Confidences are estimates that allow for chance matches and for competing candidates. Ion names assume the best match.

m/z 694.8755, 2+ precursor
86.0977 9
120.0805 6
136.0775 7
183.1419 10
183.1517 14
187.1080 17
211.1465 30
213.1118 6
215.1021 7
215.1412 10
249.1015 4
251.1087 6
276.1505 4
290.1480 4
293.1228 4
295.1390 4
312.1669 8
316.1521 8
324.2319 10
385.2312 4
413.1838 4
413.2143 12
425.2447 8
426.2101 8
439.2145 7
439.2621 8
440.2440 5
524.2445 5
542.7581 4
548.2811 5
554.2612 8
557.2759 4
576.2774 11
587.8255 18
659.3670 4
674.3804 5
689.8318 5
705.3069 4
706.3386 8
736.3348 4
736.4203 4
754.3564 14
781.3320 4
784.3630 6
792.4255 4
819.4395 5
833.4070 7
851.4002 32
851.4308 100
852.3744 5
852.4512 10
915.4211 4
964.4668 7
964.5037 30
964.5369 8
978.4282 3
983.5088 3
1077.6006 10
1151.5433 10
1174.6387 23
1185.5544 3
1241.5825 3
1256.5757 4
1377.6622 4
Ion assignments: 851.4002 y7; 964.5037 y8; 1174.6387 y10; 587.8255 y10++; 187.1080 a2; 754.3564 y6; 1077.6006 y9; 86.0977 immonium L/I; 316.1521 internal SLD; 425.2447 b4; 426.2101 y7++; 833.4070 y7-H2O; 215.1021 b2; 439.2145 y3; 136.0775 immonium Y; 705.3069 internal PSLDYE; 276.1505 y2
Suggested sequence: DVPLLPSLDYEK, 99%
Formula: C64H101N13O21 | Explained intensity: 34% | Backbone bonds with an ion: 7 of 11 | Source protein: LisH domain-containing protein ARMC9 (ARMC9, Q7Z3E5) | Residues: 309-320 | Observed mass: 1387.736 Da | Residues the ladder does not order: D1-V2, S7-D9, E11-K12

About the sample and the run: Biological source: Homo sapiens. The digestion used trypsin. Instrument: TripleTOF 5600.